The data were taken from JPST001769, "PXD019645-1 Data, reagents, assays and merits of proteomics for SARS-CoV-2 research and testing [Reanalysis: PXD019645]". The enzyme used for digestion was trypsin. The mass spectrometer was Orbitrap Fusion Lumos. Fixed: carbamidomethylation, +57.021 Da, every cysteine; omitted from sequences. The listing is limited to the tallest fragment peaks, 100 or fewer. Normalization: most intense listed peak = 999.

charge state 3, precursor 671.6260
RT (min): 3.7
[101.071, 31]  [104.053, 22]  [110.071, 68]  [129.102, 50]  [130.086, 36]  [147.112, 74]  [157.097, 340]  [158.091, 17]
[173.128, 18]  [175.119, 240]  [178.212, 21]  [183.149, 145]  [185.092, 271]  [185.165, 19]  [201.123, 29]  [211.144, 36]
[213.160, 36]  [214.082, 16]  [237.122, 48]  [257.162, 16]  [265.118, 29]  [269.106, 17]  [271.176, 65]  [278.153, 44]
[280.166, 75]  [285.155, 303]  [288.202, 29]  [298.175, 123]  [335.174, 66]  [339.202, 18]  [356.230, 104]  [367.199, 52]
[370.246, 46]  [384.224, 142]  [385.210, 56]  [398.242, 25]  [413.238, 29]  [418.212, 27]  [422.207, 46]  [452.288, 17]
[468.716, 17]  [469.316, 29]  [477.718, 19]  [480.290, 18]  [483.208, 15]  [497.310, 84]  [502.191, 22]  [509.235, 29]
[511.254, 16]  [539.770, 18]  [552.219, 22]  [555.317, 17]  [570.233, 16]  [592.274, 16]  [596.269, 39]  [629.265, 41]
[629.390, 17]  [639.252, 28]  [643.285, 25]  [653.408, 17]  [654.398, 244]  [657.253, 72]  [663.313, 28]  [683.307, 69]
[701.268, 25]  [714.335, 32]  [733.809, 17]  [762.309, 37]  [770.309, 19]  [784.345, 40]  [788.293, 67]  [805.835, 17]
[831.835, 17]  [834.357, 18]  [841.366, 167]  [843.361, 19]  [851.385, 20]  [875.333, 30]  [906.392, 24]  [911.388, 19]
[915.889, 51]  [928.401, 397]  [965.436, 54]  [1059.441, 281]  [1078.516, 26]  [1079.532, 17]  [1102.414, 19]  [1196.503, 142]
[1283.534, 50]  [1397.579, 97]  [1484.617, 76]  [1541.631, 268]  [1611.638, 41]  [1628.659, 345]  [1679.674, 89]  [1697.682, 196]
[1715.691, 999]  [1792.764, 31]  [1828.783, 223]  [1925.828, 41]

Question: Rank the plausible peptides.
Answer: {"SPISSGSGGSHMSGTSSSSGMK": 0.99}

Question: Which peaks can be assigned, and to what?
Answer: [(104.053, "immonium M"), (110.071, "immonium H"), (129.102, "y1-H2O"), (130.086, "y1-NH3"), (147.112, "y1"), (157.097, "a2"), (173.128, "int. IS-CO"), (183.149, "int. PI-CO"), (185.092, "b2"), (201.123, "int. IS"), (211.144, "int. PI"), (269.106, "int. HM"), (278.153, "y2"), (280.166, "b3-H2O"), (298.175, "b3"), (335.174, "y3"), (367.199, "b4-H2O"), (385.210, "b4"), (422.207, "y4"), (468.716, "b11-H2O++"), (477.718, "b11++"), (509.235, "y5"), (511.254, "b6-H2O"), (596.269, "y6"), (683.307, "y7"), (733.809, "y16-H2O++"), (762.309, "y17-H2O++"), (784.345, "y8"), (805.835, "y18-H2O++"), (841.366, "y9"), (928.401, "y10"), (1059.441, "y11"), (1196.503, "y12"), (1283.534, "y13"), (1397.579, "y15"), (1484.617, "y16"), (1541.631, "y17"), (1611.638, "y18-NH3"), (1628.659, "y18"), (1697.682, "y19-H2O"), (1715.691, "y19"), (1828.783, "y20"), (1925.828, "y21")]

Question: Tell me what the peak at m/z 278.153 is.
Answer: Assignment for m/z 278.153: y2, i.e. the last 2 residues (MK), charge 1+.

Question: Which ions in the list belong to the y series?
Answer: y1, y2, y3, y4, y5, y6, y7, y8, y9, y10, y11, y12, y13, y15, y16, y17, y18, y19, y20 and y21.

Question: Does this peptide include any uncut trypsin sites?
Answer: No site was missed.